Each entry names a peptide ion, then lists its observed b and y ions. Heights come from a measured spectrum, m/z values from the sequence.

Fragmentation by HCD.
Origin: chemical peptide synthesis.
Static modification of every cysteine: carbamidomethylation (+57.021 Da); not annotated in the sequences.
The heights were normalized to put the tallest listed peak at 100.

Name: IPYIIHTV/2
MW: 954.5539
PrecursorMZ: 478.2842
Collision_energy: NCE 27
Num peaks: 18
110.07 1 immonium H
118.09 1 y1
211.14 8 b2
219.13 6 y2
356.19 7 y3
369.22 3 b6 2+
373.22 2 y6 2+
374.21 5 b3
419.74 4 b7 2+
421.74 100 y7 2+
469.28 13 y4
487.29 2 b4
582.36 10 y5
600.38 1 b5
737.43 3 b6
745.42 21 y6
838.48 1 b7
842.48 24 y7

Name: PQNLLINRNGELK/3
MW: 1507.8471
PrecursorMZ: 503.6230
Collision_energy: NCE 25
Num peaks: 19
147.11 17 y1
226.12 31 b2
260.20 40 y2
340.16 6 b3
453.25 9 b4
472.27 5 y8 2+
475.28 2 b8 2+
528.81 13 y9 2+
560.81 1 b10 2+
566.33 4 b5
585.35 12 y10 2+
625.34 52 b11 2+
642.38 100 y11 2+
681.88 9 b12 2+
706.40 52 y12 2+
830.45 2 y7
943.53 2 y8
1056.62 1 y9
1249.66 1 b11

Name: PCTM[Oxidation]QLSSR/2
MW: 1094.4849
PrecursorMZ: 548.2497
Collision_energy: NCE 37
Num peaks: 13
175.12 29 y1
258.09 100 b2
262.15 15 y2
349.18 55 y3
359.14 24 b3
369.18 7 y6 2+
462.27 45 y4
499.72 8 y8 2+
506.17 8 b4
590.33 69 y5
737.36 34 y6
838.41 67 y7
998.44 52 y8